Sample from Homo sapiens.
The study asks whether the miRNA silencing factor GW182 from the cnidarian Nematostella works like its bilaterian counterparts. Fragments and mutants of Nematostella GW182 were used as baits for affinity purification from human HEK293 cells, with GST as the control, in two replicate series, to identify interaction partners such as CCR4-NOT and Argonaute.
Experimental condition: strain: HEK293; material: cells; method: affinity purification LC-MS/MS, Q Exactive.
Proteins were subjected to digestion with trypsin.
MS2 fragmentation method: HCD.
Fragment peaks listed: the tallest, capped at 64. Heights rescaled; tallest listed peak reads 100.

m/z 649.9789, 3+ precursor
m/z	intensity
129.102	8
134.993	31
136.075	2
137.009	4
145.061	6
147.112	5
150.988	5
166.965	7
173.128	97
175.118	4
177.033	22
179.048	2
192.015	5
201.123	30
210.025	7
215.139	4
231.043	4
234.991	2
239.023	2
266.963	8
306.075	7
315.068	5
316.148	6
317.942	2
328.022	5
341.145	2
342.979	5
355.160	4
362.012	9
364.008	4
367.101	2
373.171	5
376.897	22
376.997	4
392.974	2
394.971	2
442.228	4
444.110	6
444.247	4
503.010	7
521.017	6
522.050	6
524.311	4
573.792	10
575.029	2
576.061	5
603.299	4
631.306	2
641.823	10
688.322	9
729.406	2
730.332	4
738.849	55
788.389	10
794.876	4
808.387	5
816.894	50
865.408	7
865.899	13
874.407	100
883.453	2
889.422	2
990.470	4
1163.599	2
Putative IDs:
1. SLDGVTNDRTASQGQWGR (confidence 99%)
Monoisotopic mass: 1946.9195 Da | Species: Homo sapiens | Residues whose order the peaks leave open: S1-L2, A11-Q13, G14-G17
Peak annotations:
175.118: y1
603.299: y5
889.422: y8
990.470: y9
573.792: y10(2+)
631.306: y11(2+)
688.322: y12(2+)
738.849: y13(2+)
788.389: y14(2+)
816.894: y15(2+)
874.407: y16(2+)
201.123: b2
316.148: b3
373.171: b4
730.332: y13-NH3(2+)
808.387: y15-NH3(2+)
865.408: y16-H2O(2+)
865.899: y16-NH3(2+)
355.160: b4-H2O
173.128: a2